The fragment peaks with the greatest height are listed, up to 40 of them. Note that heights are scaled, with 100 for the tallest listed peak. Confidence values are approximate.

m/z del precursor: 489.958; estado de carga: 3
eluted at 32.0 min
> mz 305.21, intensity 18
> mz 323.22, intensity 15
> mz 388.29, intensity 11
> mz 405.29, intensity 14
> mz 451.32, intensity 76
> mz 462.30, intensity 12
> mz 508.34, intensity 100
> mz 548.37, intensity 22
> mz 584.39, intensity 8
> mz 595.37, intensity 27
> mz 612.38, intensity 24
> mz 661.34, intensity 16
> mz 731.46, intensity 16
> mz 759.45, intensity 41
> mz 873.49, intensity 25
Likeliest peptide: LVTRAAFNSGK(tmtpro) (99%)
Calculated monoisotopic mass: 1466.8530 Da; Explained intensity: 79%; Bond coverage: 5 of 10; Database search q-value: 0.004; Protein: Glyceraldehyde-3-phosphate dehydrogenase (GAPDH, P04406); Taxon: Homo sapiens; Residues whose order the peaks leave open: L1-A6
Peak assignments: {"y1": 451.32, "y2": 508.34, "y3": 595.37, "b6": 612.38, "b7": 759.45, "b8": 873.49, "a6": 584.39, "a7": 731.46, "cleaved tag": 305.21}

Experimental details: Taxon: Homo sapiens. Recorded for this sample: run type: fraction series; extract: whole proteome (no phospho-enrichment); tmt channels: vehicle (DMSO) or ALK inhibitor (AL1), monoculture or coculture with fibroblasts, 4 replicates each; fraction: 22. Digested with trypsin. Recorded on Q Exactive.